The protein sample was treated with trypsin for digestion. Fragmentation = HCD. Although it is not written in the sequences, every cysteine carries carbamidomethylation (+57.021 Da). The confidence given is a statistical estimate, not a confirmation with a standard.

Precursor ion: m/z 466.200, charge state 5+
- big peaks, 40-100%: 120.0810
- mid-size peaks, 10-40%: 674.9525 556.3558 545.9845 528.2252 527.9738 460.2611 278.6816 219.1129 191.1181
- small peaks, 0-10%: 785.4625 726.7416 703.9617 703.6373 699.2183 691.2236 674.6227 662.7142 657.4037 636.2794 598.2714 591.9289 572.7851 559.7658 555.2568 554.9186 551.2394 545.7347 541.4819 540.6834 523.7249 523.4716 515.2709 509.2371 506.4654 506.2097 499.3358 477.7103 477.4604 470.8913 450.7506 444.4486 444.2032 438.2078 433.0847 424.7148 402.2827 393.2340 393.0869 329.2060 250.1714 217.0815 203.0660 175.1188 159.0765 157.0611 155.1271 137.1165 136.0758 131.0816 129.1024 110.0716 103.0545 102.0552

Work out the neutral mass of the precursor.
In daltons, 2325.964, from (m/z − 1.00728) × 5.

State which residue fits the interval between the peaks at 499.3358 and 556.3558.
Peak-to-peak difference 57.0200; matches glycine (G), residue mass 57.0215.

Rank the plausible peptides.
FASDDEHDEHDEN[Deamidated]GATGPVKR
ID confidence: high
Alternatives: nothing close

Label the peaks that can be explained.
102.0552 (immonium E), 110.0716 (immonium H), 120.0810 (immonium F), 131.0816 (internal AS-CO), 159.0765 (internal AS), 175.1188 (y1), 191.1181 (a2), 203.0660 (internal SD), 219.1129 (b2), 250.1714 (y4(2+)), 278.6816 (y5(2+)), 329.2060 (y6(2+)), 393.2340 (y8(2+)), 402.2827 (y3), 450.7506 (y9(2+)), 470.8913 (y13(3+)), 499.3358 (y4), 509.2371 (y14(3+)), 515.2709 (y10(2+)), 554.9186 (y15(3+)), 555.2568 (y15(3+) iso1), 556.3558 (y5), 572.7851 (y11(2+)), 636.2794 (y17(3+)), 657.4037 (y6), 674.6227 (y18(3+)), 674.9525 (y18(3+) iso1), 703.6373 (y19(3+)), 785.4625 (y8)

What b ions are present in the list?
b2.

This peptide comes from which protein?
Lupus La protein (SSB, P05455), residues 364 to 384.

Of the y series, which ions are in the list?
y1, y3, y4, y5, y6, y8, y9, y10, y11, y13, y14, y15, y17, y18 and y19.